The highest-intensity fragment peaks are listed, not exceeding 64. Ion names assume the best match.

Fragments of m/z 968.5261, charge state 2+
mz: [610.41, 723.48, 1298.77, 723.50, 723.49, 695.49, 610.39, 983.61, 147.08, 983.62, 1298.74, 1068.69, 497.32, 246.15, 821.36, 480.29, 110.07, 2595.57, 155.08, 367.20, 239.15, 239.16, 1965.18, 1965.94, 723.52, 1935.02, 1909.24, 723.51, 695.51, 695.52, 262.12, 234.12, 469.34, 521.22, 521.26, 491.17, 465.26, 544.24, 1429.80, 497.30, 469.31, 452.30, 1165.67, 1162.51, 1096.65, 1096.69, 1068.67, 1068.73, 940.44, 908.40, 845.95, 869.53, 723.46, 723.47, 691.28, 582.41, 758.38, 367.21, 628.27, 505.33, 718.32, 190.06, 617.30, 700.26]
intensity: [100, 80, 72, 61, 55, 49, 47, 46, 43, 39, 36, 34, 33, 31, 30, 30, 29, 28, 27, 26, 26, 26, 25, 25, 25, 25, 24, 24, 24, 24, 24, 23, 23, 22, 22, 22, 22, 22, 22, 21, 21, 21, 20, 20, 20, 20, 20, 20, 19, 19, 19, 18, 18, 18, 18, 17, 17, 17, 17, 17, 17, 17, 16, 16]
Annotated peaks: y1+ +Q (147.08) | y2+ +V (246.15) | b4+ (497.32) | b5+ +I (610.41) | b6+ +L (723.49) | b8+ +PY (983.61) | b9+ +I (1096.69) | b11+ +SD (1298.74) | b12+ +M (1429.80) | b14++ +NF (845.95) | b3-NH3+ (367.21) | b4-NH3+ (480.29) | a5+ (582.41) | a6+ (695.49) | a9+ (1068.69)
Likeliest peptide: IRNLILPYISDMNFVQ
Confidence: 99%
Mass error: +4.6 ppm
Share of listed intensity explained: 30%
Backbone bonds with an ion: 9 of 15
Protein's organism: Homo sapiens

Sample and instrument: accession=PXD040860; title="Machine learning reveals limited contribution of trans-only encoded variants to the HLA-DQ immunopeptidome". Source organism: Homo sapiens. The sample: run type: fraction series; strain: IHW09013; material: HLA-homozygous B lymphoblastoid cells; medium: RPMI with 15% fetal bovine serum and sodium pyruvate; extract: HLA-DQ-bound peptides (SPVL3 antibody affinity eluate); fraction: RP-HPLC fraction 27. The experiment did not involve protease digestion of the sample. Analysis was carried out on TripleTOF 5600.